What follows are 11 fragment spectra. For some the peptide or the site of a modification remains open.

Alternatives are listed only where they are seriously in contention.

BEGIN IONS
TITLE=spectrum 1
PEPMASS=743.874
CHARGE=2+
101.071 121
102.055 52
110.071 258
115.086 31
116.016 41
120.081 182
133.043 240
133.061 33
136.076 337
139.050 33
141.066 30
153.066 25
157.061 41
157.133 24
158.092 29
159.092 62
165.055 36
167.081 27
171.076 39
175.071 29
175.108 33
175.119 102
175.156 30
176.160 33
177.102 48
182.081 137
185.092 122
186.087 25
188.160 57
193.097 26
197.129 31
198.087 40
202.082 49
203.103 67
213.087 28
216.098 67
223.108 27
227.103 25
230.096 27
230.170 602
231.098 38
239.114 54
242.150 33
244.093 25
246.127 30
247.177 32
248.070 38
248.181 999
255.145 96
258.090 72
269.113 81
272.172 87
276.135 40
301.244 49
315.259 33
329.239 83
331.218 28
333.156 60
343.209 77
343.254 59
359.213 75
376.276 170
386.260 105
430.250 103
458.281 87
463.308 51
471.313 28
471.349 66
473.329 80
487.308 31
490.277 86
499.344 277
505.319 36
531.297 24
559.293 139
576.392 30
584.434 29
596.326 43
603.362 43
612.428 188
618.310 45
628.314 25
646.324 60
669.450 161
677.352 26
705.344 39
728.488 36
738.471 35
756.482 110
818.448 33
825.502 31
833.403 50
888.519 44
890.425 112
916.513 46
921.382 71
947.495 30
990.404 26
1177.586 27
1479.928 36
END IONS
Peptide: (+229.16)-VGLIGSC(+57.02)TNSSY 0.99
Peaks accounted for: y1 (182.081), y2 (269.113), b1 (329.239), b2 (386.260), b3 (499.344), b4 (612.428), b5 (669.450), b6 (756.482), b7 (916.513), b6-H2O (738.471), a1 (301.244), a3 (471.349), a4 (584.434), a6 (728.488), a7 (888.519), Imm-C(cam) (133.043), Imm-Y (136.076), intact tag (230.170)

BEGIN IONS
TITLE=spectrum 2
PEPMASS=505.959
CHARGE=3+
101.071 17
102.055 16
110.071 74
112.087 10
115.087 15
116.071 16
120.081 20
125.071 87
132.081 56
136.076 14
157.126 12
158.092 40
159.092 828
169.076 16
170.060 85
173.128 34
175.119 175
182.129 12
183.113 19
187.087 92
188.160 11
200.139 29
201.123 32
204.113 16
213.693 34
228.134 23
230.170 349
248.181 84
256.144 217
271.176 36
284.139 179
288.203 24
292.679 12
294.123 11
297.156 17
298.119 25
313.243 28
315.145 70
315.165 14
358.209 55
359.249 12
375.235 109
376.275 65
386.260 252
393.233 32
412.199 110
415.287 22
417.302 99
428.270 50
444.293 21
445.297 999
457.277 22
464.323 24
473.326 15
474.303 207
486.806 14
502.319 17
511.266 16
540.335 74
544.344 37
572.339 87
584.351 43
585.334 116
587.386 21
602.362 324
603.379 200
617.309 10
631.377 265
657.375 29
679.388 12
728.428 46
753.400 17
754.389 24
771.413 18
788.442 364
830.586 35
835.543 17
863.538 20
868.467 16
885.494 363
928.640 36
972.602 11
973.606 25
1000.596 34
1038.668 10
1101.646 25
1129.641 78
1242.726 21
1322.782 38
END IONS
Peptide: SK(+229.16)WPWQVSLR 0.99
Peaks accounted for: y1 (175.119), y2 (288.203), y3 (375.235), y4 (474.303), y5 (602.362), y6 (788.442), y7 (885.494), b2 (445.297), b3 (631.377), b4 (728.428), y1-NH3 (158.092), y2-NH3 (271.176), y3-NH3 (358.209), y4-NH3 (457.277), y5-H2O (584.351), y5-NH3 (585.334), y5-H2O 2+ (292.679), y6-NH3 (771.413), y7-NH3 (868.467), b2-NH3 (428.270), a2 (417.302), a3 (603.379), internal SL-CO (173.128), internal SL-H2O (183.113), internal QV-CO (200.139), internal SL (201.123), internal QV (228.134), internal WP-CO (256.144), internal WP (284.139), internal QVS-H2O (297.156), internal WQ (315.145), internal QVS (315.165), internal PWQ (412.199), internal PWQV (511.266), internal K(+229.16)W (544.344), Imm-Q (101.071), Imm-R-NH3 (112.087), Imm-W (159.092), intact tag (230.170)

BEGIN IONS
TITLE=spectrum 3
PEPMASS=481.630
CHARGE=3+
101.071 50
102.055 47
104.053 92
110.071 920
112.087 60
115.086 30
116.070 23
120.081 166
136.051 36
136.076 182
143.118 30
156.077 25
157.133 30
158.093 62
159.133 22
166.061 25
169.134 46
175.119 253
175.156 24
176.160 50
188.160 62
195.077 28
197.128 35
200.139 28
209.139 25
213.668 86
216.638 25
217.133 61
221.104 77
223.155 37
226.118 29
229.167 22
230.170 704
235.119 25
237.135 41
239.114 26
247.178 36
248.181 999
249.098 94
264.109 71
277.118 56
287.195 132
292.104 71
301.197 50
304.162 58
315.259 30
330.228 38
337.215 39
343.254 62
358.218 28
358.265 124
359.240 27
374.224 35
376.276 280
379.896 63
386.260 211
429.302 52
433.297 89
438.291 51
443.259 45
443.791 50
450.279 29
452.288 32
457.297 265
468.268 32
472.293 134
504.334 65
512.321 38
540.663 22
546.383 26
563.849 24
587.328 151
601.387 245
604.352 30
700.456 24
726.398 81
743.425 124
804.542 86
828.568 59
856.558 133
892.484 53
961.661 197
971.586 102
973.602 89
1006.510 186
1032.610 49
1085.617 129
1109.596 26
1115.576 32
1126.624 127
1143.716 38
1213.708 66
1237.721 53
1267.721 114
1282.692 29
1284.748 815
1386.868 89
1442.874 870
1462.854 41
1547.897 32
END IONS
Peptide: (+229.16)-LEDRVPQK(+229.16) 0.90
Peaks accounted for: y1 (376.276), y2 (504.334), y3 (601.387), y3 2+ (301.197), y4 (700.456), y5 (856.558), y6 (971.586), b1 (343.254), b2 (472.293), b3 (587.328), b4 (743.425), y1-H2O (358.265), b4-NH3 (726.398), a1 (315.259), precursor (1442.874), Imm-Q (101.071), Imm-E (102.055), Imm-R-NH3 (112.087), intact tag (230.170)

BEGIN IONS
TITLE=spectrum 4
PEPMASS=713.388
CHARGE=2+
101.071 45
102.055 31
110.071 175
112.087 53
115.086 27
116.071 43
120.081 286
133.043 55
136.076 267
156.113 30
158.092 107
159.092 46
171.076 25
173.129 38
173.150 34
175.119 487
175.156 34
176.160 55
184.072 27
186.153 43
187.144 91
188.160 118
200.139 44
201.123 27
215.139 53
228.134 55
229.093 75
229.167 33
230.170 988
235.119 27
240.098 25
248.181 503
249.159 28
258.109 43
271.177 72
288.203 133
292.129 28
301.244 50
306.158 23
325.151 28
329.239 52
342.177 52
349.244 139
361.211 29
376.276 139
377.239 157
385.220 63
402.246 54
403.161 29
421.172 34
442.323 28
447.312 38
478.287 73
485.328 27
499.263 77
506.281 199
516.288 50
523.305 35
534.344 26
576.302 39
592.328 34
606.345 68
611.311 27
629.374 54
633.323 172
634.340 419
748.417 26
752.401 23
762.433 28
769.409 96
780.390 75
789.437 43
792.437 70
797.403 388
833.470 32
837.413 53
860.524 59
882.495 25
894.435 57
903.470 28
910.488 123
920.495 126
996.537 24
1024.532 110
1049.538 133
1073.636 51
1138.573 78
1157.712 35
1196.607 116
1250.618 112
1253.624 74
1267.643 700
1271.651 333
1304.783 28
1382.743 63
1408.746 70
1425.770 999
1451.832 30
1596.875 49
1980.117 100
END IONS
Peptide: (+229.16)-FEQYINNLR 0.99
Peaks accounted for: y1 (175.119), y2 (288.203), y3 (402.246), y4 (516.288), y5 (629.374), y6 (792.437), y7 (920.495), y8 (1049.538), b1 (377.239), b2 (506.281), b3 (634.340), b4 (797.403), b5 (910.488), b6 (1024.532), b7 (1138.573), y1-NH3 (158.092), y2-NH3 (271.177), y3-NH3 (385.220), y4-NH3 (499.263), y7-NH3 (903.470), a1 (349.244), a2 (478.287), a3 (606.345), a4 (769.409), a5 (882.495), a6 (996.537), precursor (1425.770), internal INN (342.177), internal EQY-H2O (403.161), internal EQY (421.172), Imm-Q (101.071), Imm-E (102.055), Imm-R-NH3 (112.087), Imm-F (120.081), Imm-Y (136.076), intact tag (230.170)

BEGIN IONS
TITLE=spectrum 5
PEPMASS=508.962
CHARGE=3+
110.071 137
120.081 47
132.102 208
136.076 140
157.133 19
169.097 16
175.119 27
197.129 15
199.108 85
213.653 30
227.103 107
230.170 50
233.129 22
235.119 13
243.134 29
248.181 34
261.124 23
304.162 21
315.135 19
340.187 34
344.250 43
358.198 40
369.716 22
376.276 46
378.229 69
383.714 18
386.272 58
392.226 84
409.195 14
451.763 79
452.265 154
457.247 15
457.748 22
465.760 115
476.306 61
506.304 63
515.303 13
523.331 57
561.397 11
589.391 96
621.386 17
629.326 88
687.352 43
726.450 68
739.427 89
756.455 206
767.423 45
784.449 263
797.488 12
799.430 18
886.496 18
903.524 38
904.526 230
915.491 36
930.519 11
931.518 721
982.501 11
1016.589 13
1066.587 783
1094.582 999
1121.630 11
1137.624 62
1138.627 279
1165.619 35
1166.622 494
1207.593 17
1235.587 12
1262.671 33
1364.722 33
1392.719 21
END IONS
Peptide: (+229.16)-VFIHAVPVEER 0.65 or anything else 0.35
Peaks accounted for: y1 (175.119), y2 (304.162), y5 (629.326), y7 (799.430), b2 (476.306), b3 (589.391), b4 (726.450), b5 (797.488), a3 (561.397), Imm-H (110.071), Imm-F (120.081), intact tag (230.170)

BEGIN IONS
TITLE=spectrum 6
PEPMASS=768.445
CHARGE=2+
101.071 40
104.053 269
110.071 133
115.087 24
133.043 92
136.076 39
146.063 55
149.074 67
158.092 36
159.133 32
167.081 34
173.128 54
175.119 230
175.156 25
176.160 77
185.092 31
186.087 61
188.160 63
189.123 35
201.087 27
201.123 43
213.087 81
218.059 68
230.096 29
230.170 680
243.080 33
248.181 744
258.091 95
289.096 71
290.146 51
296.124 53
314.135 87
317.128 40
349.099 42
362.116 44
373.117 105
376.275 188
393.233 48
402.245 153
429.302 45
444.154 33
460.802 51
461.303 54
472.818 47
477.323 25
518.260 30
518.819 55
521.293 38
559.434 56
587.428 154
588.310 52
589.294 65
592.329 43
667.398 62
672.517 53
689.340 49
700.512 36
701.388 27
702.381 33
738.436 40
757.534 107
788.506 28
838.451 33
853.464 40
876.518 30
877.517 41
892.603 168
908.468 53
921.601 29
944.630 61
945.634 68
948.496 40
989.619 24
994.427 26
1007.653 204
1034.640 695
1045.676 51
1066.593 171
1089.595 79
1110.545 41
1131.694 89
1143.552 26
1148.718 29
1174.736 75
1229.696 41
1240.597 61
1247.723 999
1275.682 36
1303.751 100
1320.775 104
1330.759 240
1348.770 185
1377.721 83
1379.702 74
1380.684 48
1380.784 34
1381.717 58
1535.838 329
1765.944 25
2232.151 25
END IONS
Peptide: (+229.16)-K(+229.16)IGYNPDTVA 0.60 or anything else 0.40
Peaks accounted for: y2 (189.123), b1 (587.428), b2 (700.512), b3 (757.534), b5 (1034.640), b6 (1131.694), b7-NH3 (1229.696), a1 (559.434), a2 (672.517), Imm-Y (136.076), intact tag (230.170)

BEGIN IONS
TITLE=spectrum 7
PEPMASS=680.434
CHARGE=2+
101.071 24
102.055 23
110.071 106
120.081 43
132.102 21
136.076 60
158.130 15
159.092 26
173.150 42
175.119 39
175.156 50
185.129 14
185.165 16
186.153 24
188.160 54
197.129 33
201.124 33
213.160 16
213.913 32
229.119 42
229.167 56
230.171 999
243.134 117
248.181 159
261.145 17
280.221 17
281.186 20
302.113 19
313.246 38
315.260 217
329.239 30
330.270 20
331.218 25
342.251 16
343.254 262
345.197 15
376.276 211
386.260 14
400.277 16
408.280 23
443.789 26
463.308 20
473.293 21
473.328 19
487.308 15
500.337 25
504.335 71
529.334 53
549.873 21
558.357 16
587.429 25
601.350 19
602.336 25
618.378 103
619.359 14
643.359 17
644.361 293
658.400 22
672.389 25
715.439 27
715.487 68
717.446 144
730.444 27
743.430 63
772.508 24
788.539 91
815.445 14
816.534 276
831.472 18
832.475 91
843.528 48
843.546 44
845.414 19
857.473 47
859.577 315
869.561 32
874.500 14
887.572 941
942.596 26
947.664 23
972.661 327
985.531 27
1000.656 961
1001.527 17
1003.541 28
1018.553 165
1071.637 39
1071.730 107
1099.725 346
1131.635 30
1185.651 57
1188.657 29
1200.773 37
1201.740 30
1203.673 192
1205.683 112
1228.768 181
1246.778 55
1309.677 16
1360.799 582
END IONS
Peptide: (+229.16)-K(+229.16)QTALVEL 0.99
Peaks accounted for: y1 (132.102), y2 (261.145), y4 (473.293), b1 (587.429), b2 (715.487), b3 (816.534), b4 (887.572), b5 (1000.656), b6 (1099.725), b7 (1228.768), y2-H2O (243.134), b4-H2O (869.561), a3 (788.539), a4 (859.577), a5 (972.661), a6 (1071.730), a7 (1200.773), Imm-Q (101.071), Imm-E (102.055), intact tag (230.171)

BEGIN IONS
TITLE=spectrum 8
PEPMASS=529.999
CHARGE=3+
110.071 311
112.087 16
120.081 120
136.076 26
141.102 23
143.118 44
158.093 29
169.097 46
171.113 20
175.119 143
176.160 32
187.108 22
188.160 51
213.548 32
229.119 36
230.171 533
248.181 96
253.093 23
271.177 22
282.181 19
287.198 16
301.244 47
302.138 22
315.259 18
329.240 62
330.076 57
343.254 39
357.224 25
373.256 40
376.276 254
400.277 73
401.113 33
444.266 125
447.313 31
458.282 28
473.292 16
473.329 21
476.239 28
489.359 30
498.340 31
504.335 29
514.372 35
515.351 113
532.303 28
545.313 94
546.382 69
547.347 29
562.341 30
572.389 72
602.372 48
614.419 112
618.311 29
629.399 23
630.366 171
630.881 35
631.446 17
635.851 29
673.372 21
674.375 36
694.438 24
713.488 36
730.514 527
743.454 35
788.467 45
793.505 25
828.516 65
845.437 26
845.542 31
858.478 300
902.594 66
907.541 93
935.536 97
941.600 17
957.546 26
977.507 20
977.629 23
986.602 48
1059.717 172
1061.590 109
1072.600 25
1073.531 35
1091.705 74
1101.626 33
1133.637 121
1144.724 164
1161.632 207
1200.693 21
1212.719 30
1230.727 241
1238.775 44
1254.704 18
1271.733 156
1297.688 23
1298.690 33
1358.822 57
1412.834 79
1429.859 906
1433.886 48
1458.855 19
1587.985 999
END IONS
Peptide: (+229.16)-VDSVLDVVRK(+229.16) 0.99
Peaks accounted for: y1 (376.276), y3 (631.446), y4 (730.514), y5 (845.542), y8 (1144.724), b1 (329.240), b2 (444.266), b4 (630.366), b5 (743.454), b6 (858.478), b7 (957.546), b9 (1212.719), y2-NH3 (515.351), y3-NH3 (614.419), y4-NH3 (713.488), y5-NH3 (828.516), y6-NH3 (941.600), a1 (301.244), a4 (602.372), precursor (1587.985), internal DSV (302.138), Imm-R-NH3 (112.087), intact tag (230.171)

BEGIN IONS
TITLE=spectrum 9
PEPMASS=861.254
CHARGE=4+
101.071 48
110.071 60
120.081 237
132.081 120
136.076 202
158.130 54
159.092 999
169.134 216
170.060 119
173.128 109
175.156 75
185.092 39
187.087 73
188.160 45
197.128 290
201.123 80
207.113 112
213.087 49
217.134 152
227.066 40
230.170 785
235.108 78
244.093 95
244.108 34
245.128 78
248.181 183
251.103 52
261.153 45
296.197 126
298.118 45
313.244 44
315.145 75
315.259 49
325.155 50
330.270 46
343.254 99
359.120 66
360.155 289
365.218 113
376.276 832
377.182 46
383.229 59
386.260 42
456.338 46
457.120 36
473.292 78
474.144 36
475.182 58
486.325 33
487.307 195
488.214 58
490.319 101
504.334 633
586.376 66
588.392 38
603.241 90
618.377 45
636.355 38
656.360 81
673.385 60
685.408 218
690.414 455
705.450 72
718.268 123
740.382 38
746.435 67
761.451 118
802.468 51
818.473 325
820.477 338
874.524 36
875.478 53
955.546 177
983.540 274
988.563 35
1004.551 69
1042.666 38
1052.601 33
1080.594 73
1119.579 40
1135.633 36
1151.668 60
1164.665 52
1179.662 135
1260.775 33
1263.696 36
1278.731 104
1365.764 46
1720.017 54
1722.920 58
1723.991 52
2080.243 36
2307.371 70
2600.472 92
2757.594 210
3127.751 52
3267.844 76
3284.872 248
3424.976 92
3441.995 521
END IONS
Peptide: (+229.16)-LLNN(+0.98)K(+229.16)FASFIDK(+229.16)VQFLEQQNK(+229.16) 0.60 or (+229.16)-LLN(+0.98)NK(+229.16)FASFIDK(+229.16)VQFLEQQNK(+229.16) 0.35
The doubt is over which residue is modified.
Peaks accounted for (top candidate): y1 (376.276), y2 (490.319), y3 (618.377), y4 (746.435), y5 (875.478), y6 (988.563), y7 (1135.633), y8 (1263.696), y10 (1720.017), y17 (2757.594), b1 (343.254), b2 (456.338), b4 (685.408), b5 (1042.666), b7 (1260.775), b12 (2080.243), b14 (2307.371), y2-NH3 (473.292), a1 (315.259), precursor (3441.995), Imm-Q (101.071), Imm-F (120.081), intact tag (230.170)

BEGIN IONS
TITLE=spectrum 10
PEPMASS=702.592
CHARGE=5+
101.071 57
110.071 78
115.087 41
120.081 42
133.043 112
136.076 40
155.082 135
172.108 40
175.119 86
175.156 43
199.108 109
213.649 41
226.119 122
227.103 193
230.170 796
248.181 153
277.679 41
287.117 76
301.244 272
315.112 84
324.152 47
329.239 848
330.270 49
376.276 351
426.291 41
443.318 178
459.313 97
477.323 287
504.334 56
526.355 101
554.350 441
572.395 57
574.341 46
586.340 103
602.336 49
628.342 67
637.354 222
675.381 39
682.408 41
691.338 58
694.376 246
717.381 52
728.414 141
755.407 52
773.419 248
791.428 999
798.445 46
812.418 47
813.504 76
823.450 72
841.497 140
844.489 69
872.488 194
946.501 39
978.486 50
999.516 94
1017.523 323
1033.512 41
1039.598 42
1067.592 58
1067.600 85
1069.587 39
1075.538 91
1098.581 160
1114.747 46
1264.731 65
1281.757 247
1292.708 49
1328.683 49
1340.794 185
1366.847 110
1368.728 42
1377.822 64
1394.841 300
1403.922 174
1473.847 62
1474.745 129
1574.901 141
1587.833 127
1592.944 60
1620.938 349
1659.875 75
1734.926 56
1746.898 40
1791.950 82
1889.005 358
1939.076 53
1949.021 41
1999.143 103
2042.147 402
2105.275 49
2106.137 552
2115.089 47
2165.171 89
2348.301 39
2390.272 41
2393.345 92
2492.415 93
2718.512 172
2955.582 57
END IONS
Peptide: (+229.16)-VPQPGN(+0.98)TK(+229.16)IPEPGC(+57.02)TK(+229.16)VPEPGC(+57.02)TK(+229.16) 0.95
Peaks accounted for: y1 (376.276), y2 (477.323), y3 (637.354), y4 (694.376), y5 (791.428), y7 (1017.523), y9 (1473.847), y10 (1574.901), y11 (1734.926), y12 (1791.950), y13 (1889.005), y15 (2115.089), y21 (2955.582), b1 (329.239), b2 (426.291), b3 (554.350), b6 (823.450), b8 (1281.757), b9 (1394.841), b11 (1620.938), b16 (2393.345), b17 (2492.415), b19 (2718.512), y2-H2O (459.313), y5-H2O (773.419), y7-H2O (999.516), y8-H2O (1098.581), b8-NH3 (1264.731), b9-NH3 (1377.822), a1 (301.244), a3 (526.355), a9 (1366.847), a11 (1592.944), internal PG (155.082), internal PE-CO (199.108), internal PQ (226.119), internal PE (227.103), internal PGC(+57.02) (315.112), internal TK(+229.16)I (572.395), internal N(+0.98)TK(+229.16) (574.341), internal PGN(+0.98)TK(+229.16) (728.414), internal PGN(+0.98)TK(+229.16)I (841.497), internal PGC(+57.02)TK(+229.16)V (872.488), Imm-Q (101.071), Imm-C(cam) (133.043), intact tag (230.170)

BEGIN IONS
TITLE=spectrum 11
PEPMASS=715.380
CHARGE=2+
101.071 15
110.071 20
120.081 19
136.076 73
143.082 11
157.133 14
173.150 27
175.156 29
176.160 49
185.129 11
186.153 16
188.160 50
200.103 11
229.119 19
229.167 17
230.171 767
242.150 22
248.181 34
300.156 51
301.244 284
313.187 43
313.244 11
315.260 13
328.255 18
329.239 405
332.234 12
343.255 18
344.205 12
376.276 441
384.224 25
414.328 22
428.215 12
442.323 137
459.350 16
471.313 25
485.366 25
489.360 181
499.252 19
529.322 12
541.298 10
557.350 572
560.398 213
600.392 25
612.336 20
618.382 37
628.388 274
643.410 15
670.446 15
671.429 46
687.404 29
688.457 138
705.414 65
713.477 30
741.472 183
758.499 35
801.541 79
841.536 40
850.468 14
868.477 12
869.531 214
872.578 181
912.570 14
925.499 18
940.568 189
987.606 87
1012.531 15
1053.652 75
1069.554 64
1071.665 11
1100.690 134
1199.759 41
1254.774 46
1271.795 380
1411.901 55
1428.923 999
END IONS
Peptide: (+229.16)-IGAFSYGSGLAAS 0.85 or anything else 0.15
Peaks accounted for: b1 (343.255), b3 (471.313), b4 (618.382), b5 (705.414), b6 (868.477), b7 (925.499), b8 (1012.531), b9 (1069.554), b5-H2O (687.404), b6-H2O (850.468), a1 (315.260), Imm-F (120.081), Imm-Y (136.076), intact tag (230.171)

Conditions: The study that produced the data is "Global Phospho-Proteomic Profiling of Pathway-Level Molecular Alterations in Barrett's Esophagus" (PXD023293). Source organism: Homo sapiens. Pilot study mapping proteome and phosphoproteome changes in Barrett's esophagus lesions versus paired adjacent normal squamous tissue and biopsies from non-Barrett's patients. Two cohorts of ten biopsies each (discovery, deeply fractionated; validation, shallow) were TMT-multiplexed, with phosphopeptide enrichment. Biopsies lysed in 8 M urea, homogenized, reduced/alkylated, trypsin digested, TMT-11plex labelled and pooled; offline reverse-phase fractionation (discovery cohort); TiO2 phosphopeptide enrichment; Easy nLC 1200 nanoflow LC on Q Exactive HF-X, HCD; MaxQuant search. The protein sample was treated with trypsin for digestion. Spectrometer: Q Exactive HF-X. Processing: isotope clusters collapsed and converted to charge 1; other peaks left as measured.